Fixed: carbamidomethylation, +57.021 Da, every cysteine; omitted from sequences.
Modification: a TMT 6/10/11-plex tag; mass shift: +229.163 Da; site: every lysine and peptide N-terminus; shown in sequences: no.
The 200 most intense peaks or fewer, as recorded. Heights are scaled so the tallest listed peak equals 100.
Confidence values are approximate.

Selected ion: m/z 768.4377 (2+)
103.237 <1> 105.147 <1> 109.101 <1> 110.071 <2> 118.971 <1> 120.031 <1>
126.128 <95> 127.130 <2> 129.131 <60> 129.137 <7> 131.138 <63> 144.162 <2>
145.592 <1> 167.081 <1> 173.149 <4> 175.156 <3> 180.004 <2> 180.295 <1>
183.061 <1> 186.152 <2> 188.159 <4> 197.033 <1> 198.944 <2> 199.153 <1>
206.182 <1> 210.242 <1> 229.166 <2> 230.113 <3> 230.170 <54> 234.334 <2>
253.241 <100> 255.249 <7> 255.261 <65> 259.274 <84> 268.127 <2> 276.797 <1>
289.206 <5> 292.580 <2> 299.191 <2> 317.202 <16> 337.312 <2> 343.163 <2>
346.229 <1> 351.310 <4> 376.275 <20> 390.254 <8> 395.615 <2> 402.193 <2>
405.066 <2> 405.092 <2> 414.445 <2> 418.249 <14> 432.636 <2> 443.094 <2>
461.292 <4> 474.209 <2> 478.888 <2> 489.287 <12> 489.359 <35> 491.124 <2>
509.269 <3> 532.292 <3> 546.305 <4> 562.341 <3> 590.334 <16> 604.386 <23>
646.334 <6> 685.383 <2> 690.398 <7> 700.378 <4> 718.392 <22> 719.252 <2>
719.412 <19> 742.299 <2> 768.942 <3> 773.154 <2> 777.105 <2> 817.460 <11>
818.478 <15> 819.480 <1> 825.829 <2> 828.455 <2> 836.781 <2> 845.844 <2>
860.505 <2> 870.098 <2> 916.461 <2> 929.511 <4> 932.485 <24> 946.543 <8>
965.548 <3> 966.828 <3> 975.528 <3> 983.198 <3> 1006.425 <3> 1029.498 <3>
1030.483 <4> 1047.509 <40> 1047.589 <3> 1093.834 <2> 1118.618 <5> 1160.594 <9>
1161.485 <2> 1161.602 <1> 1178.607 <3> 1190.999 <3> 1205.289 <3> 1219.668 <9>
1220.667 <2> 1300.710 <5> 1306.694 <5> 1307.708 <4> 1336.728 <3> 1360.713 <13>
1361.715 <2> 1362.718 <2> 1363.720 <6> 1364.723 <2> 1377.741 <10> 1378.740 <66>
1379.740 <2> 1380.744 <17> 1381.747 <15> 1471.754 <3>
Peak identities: y1 +K (376.275), y2 +L (489.359), y3 +D (604.386), y4 +D (719.412), y5 +V (818.478), y6 +Q (946.543), y7 +T (1047.589), y8 +A (1118.618), y9 +T (1219.668), b1 +S (317.202), b2 +T (418.249), b3 +A (489.287), b4 +T (590.334), b5 +Q (718.392), b6 +V (817.460), b7 +D (932.485), b8 +D (1047.509), b9 +L (1160.594), y6-NH3 (929.511), b5-H2O (700.378), b8-H2O (1029.498), b8-NH3 (1030.483), a1 (289.206), a2 (390.254), a3 (461.292), a4 (562.341), a5 (690.398), int. QVD (343.163), whole tag (230.170), reporter (126.128), reporter (127.130), reporter (129.131), reporter (129.137), reporter (131.138), y5 13C (819.480), b9 13C (1161.602), y9 13C (1220.667)
Assignment: STATQVDDLK (99%)
Theoretical neutral mass: 1534.8608 Da
Precursor mass error: +0.0 ppm
Backbone bonds with an ion: 9 of 9
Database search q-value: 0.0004
Neutral mass: 1534.861 Da

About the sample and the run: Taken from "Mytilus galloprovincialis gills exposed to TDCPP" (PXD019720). organism=Mytilus galloprovincialis. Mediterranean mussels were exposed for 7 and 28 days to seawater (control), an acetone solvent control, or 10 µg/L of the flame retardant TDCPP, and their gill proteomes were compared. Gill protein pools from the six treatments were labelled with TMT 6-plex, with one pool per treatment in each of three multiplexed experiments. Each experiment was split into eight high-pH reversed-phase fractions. Sample details: run type: fraction series; material: gills; mixed conditions: control, solvent control (acetone) and TDCPP 10 µg/L at 7 and 28 days; extract: high pH reversed-phase peptide fraction; fraction: fraction 3. Protease used: trypsin. The instrument was LTQ Orbitrap Elite.